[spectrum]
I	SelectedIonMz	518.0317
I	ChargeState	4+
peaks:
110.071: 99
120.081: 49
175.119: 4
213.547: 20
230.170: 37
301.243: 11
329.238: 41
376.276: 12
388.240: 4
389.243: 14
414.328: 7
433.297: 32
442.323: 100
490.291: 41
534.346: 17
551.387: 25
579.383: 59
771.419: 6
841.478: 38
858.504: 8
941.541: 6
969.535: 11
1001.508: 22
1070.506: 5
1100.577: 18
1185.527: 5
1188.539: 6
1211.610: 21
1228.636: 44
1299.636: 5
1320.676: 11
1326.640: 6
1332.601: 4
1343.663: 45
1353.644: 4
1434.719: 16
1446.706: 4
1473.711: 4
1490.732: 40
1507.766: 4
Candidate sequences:
1. (tmt)-VLHFDQVTENTTGK(tmt) and a sodium ion in place of a proton (+21.982 Da), position not fixed by the fragments (very likely, 90%)
Source protein: Serpin B3 (SERPINB3, P29508)
Organism: Homo sapiens
Observed mass: 2068.098 Da
Identified fragments: 110.071 immonium H; 120.081 immonium F; 230.170 whole tag; 301.243 a1; 329.238 b1; 376.276 y1; 414.328 a2; 433.297 y2; 442.323 b2; 534.346 y3; 551.387 a3; 579.383 b3; 841.478 b5; 941.541 a6; 969.535 b6; 1001.508 y7; 1100.577 y8; 1211.610 y9-NH3; 1228.636 y9; 1320.676 b9; 1326.640 y10-NH3; 1343.663 y10; 1434.719 b10; 1473.711 y11-NH3; 1490.732 y11

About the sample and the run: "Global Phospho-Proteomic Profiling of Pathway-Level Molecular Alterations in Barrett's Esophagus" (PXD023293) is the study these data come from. In terms of species, the sample is from Homo sapiens. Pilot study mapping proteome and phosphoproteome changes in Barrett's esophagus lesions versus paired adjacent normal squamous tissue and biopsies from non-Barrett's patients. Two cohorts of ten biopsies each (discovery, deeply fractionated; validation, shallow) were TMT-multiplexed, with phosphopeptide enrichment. Recorded for this sample: material: esophageal biopsy; multiplexed: Barrett's esophagus, paired adjacent normal and non-Barrett's control biopsies. Protein cleavage by trypsin. Acquired on Q Exactive HF-X. Fragment peaks have been charge-reduced to 1+ wherever their charge could be determined.